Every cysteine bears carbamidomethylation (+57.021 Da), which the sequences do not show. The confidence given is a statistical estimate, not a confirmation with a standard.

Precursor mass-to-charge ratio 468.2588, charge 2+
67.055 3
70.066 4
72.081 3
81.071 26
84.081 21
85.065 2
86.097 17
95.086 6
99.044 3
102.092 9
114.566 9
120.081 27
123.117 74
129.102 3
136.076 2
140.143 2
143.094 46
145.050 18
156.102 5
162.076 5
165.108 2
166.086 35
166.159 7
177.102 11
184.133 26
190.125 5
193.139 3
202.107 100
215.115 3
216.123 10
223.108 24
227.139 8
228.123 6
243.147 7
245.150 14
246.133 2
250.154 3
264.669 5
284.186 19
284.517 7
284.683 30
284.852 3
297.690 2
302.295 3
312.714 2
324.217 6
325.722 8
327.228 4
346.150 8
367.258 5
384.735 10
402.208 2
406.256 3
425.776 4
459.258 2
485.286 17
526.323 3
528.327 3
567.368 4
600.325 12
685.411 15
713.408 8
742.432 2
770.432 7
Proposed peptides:
1) RWLSGLGF [probable]
Mass error: +0.6 ppm | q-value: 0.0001 | From protein: Large ribosomal subunit protein mL49 (Esi_0000_0053, D8LAV8) | Observed mass: 934.503 Da
Labelled peaks: 166.086 (y1+), 120.081 (Imm-F), 223.108 (y2+), 86.097 (Imm-L/I), 685.411 (a6+), 600.325 (b5+), 713.408 (b6+), 770.432 (b7+), 459.258 (precursor-H2O++), 742.432 (a7+)

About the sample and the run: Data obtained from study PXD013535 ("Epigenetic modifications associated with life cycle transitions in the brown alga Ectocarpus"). The sample analysed here came from Ectocarpus siliculosus. Sample details: strain: Ec32; material: histones from isolated nuclei; extract: acid-extracted histones, SDS-PAGE gel band, protease digest. Cleavage enzyme: trypsin. Instrument: Q Exactive HF-X (fragmentation by HCD).